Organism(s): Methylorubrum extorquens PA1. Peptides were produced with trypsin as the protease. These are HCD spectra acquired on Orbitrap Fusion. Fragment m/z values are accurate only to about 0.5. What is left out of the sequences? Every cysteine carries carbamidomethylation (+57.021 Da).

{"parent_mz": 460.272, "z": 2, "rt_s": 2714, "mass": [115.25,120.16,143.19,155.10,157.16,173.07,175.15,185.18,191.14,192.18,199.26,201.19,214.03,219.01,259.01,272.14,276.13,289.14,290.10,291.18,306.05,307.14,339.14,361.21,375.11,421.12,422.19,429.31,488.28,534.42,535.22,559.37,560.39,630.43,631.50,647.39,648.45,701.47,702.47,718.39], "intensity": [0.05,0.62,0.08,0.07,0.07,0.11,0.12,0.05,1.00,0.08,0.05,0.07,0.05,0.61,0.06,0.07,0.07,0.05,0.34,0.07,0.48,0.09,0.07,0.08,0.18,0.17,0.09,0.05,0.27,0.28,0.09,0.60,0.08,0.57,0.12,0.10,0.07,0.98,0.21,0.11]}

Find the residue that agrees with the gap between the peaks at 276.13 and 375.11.
With a residue mass of 99.07, valine (V) matches the gap of 98.98.

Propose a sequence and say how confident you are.
- AFAAALVTR 0.99

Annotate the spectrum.
F immonium at 120.16, y1-H2O+ at 157.16, y1+ at 175.15, a2+ at 191.14, b2-H2O+ at 201.19, b2+ at 219.01, b3-H2O+ at 272.14, y2+ at 276.13, b3+ at 290.10, b4+ at 361.21, y3+ at 375.11, y4+ at 488.28, y5+ at 559.37, y5+ M+1 at 560.39, y6+ at 630.43, y6+ M+1 at 631.50, y7+ at 701.47, y7+ M+1 at 702.47

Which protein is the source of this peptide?
phosphoserine transaminase (BK022_21520, A0A1S1P3F0), residues 327 to 335; number of other genes with the same peptide: 1.

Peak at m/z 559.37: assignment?
m/z: 559.37 | Ion: y5+ | Description: the last 5 residues (ALVTR), charge 1+

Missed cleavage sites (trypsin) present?
No site was missed.

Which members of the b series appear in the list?
b2, b3 and b4.